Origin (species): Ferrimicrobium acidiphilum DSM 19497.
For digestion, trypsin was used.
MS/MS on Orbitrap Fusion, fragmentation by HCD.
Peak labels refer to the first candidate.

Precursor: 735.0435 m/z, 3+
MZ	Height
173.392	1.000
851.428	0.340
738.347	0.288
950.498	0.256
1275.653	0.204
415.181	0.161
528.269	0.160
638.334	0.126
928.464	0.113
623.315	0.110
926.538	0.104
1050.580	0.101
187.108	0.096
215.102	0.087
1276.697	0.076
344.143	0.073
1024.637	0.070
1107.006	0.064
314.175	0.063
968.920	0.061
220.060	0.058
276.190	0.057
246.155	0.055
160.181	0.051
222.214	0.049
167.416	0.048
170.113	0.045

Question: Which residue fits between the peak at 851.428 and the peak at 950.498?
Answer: The gap is 99.070, which matches valine (V), residue mass 99.068.

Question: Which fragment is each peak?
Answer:
a2 187.108
b2 215.102
y2 246.155
b3 344.143
b4 415.181
b5 528.269
y5 623.315
y11^2 638.334
y6 738.347
y7 851.428
b9 928.464
y8 950.498
y11 1275.653

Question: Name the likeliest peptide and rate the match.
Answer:
  DVEALISEAPEVVIDFTEAR (very strong, 99%)

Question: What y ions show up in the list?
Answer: y2, y5, y6, y7, y8 and y11.

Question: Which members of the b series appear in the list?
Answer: b2, b3, b4, b5 and b9.